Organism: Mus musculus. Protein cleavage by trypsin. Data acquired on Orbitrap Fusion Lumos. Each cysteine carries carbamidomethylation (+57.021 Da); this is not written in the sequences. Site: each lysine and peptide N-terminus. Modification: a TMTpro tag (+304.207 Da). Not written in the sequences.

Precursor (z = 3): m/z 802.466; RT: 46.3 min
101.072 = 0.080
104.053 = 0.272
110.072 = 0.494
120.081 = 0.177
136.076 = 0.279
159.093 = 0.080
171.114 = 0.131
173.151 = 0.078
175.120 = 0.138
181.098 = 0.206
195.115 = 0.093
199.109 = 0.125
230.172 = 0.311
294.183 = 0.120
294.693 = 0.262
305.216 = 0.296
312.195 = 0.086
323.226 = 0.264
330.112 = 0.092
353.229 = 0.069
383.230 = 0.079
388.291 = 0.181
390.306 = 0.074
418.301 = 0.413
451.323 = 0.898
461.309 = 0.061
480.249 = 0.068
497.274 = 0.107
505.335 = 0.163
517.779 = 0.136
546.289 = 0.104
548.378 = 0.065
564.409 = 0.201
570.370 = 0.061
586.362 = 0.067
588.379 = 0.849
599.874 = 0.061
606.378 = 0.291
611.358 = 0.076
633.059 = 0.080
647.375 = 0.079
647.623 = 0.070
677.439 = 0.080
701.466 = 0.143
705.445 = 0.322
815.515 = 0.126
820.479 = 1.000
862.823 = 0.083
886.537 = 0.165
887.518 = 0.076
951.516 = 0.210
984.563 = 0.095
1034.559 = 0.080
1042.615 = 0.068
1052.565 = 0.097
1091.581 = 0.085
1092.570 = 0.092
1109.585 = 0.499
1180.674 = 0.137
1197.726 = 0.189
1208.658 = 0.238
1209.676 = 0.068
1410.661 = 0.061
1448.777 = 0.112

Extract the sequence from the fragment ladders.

Charge 3+ and m/z 802.466 put the neutral mass of the precursor at 2404.376 Da.

y ladder as read from the C-terminus, with water plus a proton (19.018) as the base:
y1 451.323: +432.305 = K(+304.21)
y2 588.379: +137.056 = H
y3 701.466: +113.087 = L/I
y4 815.515: +114.049 = N
y5 886.537: +71.022 = A
y(n) 1197.726: +311.189 = residues not identified by this step
From the last y ion to the intact peptide (MH+): 1207.66 = residues not identified by this step

b-ion series, N-terminus onward, starting at 1.007 (a proton):
b1 418.301: +417.294 = L/I with the terminal +304.21
b2 505.335: +87.034 = S
b3 606.378: +101.043 = T
b4 705.445: +99.067 = V
b5 820.479: +115.034 = D
b6 951.516: +131.037 = M
b7 1052.565: +101.049 = T
b8 1109.585: +57.020 = G
b9 1208.658: +99.073 = V

From these steps alone: LSTVDMTGV<gap 311.189>ANLHK. Mass does not tell L from I, so L stands for either.

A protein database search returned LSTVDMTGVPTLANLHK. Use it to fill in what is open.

311.189 Da is PTL, whose residues add up to 311.185.
Calculated mass 2404.365 Da; observed 2404.376 Da.

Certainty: high
Marked peaks: 104.053 [imm M]; 110.072 [imm H]; 171.114 [PT-CO internal]; 181.098 [PT-H2O internal]; 199.109 [PT internal]; 294.183 [PTL-H2O internal]; 294.693 [y2^2]; 305.216 [intact tag]; 312.195 [PTL internal]; 383.230 [PTLA internal]; 390.306 [a1]; 418.301 [b1]; 451.323 [y1]; 497.274 [PTLAN internal]; 505.335 [b2]; 570.370 [y2-H2O]; 588.379 [y2]; 606.378 [b3]; 701.466 [y3]; 705.445 [b4]; 815.515 [y4]; 820.479 [b5]; 886.537 [y5]; 951.516 [b6]; 1034.559 [b7-H2O]; 1052.565 [b7]; 1091.581 [b8-H2O]; 1109.585 [b8]; 1197.726 [y8]; 1208.658 [b9]